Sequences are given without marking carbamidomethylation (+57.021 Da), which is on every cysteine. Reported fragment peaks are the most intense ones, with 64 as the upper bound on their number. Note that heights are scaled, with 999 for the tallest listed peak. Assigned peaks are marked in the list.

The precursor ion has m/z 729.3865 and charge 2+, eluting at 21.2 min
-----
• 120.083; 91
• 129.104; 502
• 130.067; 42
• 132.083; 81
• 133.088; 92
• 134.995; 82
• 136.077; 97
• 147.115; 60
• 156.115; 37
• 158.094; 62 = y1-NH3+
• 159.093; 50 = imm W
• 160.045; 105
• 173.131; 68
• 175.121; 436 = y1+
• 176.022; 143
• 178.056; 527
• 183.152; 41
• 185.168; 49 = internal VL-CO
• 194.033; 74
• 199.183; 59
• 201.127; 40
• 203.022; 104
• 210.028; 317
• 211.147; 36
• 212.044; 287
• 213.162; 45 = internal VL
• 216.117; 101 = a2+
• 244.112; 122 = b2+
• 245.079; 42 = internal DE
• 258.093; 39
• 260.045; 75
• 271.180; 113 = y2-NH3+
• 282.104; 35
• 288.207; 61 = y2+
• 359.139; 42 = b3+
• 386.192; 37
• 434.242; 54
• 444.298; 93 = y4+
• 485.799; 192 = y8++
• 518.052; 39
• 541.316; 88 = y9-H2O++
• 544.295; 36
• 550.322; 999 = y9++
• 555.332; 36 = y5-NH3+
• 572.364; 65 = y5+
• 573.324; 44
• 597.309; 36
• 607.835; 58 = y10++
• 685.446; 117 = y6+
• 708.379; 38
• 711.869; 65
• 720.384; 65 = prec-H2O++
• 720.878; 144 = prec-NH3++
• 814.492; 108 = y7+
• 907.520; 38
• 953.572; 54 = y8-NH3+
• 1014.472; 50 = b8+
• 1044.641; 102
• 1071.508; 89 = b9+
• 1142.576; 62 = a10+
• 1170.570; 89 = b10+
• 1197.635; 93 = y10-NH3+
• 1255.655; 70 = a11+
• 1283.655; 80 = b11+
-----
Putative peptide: GWDERELQGVLR
Probability correct: 99%
Mods: none
Matched intensity: 51%
Bonds covered: 10 of 11
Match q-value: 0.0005
Protein: Dipeptidase 3 (Dpep3, Q9DA79)
Organism: Mus musculus
Observed mass: 1456.758 Da
Order not fixed by the main ion series: G1-W2

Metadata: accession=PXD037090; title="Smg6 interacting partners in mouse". The biological source of the sample is Mus musculus. Recorded for this sample: material: testis lysate; treatment: immunoprecipitation with anti-SMG7. Enzyme: trypsin. Acquisition: HCD on LTQ Orbitrap Elite.